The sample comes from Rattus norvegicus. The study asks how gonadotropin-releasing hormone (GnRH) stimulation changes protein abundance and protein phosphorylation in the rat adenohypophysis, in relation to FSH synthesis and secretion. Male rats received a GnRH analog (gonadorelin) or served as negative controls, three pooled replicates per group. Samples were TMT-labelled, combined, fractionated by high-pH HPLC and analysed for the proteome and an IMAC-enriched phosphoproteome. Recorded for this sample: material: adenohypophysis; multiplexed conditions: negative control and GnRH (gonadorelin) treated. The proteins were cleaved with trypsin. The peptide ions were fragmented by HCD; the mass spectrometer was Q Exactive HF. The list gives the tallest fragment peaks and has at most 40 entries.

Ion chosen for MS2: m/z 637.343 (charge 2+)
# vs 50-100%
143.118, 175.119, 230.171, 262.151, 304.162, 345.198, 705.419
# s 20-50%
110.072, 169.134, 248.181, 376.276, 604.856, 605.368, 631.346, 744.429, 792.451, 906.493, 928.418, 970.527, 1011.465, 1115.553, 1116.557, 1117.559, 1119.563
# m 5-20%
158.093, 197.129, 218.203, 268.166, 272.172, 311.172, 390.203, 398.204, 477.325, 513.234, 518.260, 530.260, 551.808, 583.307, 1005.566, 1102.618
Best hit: [TMT6plex]-C[Carbamidomethyl]QILPEER, confident, 99%
Molecular formula: C51[13C]4H93N14[15N]O17S | Monoisotopic mass: 1272.6699 Da | Share of listed intensity explained: 30%
Assigned peaks: y1 at 175.12 | intact tag at 230.17 | y2 at 304.16 | b4 at 744.43 | b3 at 631.35 | b6 at 970.53 | y4-NH3 at 513.23 | y1-NH3 at 158.09 | b2 at 518.26 | b1 at 390.20 | y4 at 530.26